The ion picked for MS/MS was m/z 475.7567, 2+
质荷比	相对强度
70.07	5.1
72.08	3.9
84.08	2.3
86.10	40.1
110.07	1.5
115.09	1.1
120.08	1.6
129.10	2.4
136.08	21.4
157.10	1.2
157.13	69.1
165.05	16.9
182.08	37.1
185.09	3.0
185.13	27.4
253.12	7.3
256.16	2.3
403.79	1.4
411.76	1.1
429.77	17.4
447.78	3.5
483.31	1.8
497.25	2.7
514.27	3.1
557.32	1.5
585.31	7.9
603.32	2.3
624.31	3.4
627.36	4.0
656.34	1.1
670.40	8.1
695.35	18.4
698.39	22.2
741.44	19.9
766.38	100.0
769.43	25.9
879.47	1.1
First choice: ALAARSGAAY (0.99)
Molecular formula: C41H67N13O13
Theoretical neutral mass: 949.4981 Da
Error: +0.8 ppm
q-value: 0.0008
Protein's organism: Homo sapiens
Measured neutral mass: 949.499 Da
Order taken from the database: S6-G7
Peak labels: Imm-L/I (86.10), Imm-Y (136.08), a_2 (157.13), y_1 (182.08), b_2 (185.13), y_2 (253.12), b_3 (256.16), b_5 (483.31), y_6 (624.31), b_7 (627.36), a_8 (670.40), y_7 (695.35), b_8 (698.39), a_9 (741.44), y_8 (766.38), b_9 (769.43), y_9 (879.47)

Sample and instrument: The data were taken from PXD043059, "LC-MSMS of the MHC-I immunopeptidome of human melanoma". Sample from Homo sapiens. Keep in mind that nobody digested this sample with a protease before measuring it. Measured on orbitrap.